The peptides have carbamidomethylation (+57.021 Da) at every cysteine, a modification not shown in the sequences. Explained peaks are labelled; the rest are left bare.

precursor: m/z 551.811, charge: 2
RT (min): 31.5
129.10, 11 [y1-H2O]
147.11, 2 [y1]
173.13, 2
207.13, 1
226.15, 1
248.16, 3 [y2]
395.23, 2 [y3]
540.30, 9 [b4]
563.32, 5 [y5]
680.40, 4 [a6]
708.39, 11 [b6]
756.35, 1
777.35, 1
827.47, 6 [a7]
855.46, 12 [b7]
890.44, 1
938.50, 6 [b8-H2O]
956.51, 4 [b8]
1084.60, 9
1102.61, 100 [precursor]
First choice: RVFHPAFTK, probability 0.99
Bond coverage: 4 of 8 | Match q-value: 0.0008 | Protein match: Growth hormone-inducible transmembrane protein (GHITM, Q9H3K2) | Taxon: Homo sapiens | Precursor neutral mass: 1101.607 Da

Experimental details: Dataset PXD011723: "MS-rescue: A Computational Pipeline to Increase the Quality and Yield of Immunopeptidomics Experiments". Material from Homo sapiens was analysed. The spectra come from peptides that were not subjected to protease digestion. For these measurements the instrument was Orbitrap Fusion Lumos.